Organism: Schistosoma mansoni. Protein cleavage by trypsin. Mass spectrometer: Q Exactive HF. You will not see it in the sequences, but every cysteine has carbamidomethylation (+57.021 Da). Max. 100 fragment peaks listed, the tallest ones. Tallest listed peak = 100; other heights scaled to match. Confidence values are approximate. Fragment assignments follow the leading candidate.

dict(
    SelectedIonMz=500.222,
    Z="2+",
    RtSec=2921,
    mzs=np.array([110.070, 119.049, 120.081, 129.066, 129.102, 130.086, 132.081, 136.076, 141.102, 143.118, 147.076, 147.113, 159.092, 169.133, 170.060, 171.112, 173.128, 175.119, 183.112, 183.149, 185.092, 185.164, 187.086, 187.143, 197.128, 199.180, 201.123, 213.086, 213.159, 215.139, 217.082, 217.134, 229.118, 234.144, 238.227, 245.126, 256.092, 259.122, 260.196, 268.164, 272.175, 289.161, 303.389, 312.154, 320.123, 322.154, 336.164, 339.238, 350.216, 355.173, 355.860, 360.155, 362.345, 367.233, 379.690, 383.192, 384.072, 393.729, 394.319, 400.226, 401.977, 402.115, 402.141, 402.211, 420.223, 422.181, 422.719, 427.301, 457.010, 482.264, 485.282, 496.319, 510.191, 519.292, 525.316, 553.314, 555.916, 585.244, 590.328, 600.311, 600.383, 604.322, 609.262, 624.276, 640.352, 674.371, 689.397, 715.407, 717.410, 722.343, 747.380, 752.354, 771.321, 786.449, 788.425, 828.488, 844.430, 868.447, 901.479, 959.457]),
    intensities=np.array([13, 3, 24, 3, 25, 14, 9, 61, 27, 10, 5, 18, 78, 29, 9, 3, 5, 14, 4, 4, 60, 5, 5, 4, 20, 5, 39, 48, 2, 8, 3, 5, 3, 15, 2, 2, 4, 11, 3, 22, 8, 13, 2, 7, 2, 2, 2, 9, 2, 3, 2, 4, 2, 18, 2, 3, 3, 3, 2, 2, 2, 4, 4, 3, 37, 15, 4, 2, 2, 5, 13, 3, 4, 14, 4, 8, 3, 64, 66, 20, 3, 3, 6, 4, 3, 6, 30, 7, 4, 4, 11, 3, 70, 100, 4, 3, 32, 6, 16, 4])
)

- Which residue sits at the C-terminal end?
  R, arginine.

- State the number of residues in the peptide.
  It has 7 residues.

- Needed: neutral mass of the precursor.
  998.429 Da [(m/z − 1.00728) × 2].

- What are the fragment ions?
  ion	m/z
y1	175.119
y3	422.181
y4	585.244
y5	771.321
b2	229.118
y2-NH3	245.126
a2	201.123
imm. Y	136.076
imm. W	159.092

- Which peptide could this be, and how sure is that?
  DLWYCSR, very likely

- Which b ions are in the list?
  b2.

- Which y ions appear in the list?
  y1, y3, y4 and y5.

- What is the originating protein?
  Ubiquitin carboxyl-terminal hydrolase (A0A3Q0KLB4), residues 722 to 728.